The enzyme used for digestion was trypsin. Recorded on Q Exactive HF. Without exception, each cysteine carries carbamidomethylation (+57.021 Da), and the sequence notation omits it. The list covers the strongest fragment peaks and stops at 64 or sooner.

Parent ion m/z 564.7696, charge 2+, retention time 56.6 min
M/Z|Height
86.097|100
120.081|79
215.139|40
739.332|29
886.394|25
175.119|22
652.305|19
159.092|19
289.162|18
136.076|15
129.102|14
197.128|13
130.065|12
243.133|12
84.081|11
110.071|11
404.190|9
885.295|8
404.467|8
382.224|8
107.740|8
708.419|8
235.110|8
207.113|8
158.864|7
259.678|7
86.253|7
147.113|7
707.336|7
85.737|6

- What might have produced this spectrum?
  ELFSFTDNR, high, 99%

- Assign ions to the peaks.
  86.097 is imm. L/I, 120.081 is imm. F, 175.119 is y1, 215.139 is a2, 243.133 is b2, 289.162 is y2, 404.190 is y3, 652.305 is y5, 707.336 is b6-18, 739.332 is y6, 886.394 is y7

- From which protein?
  DUF1348 domain protein (ASPBRDRAFT_45261, A0A1L9UE67), residues 74 to 82.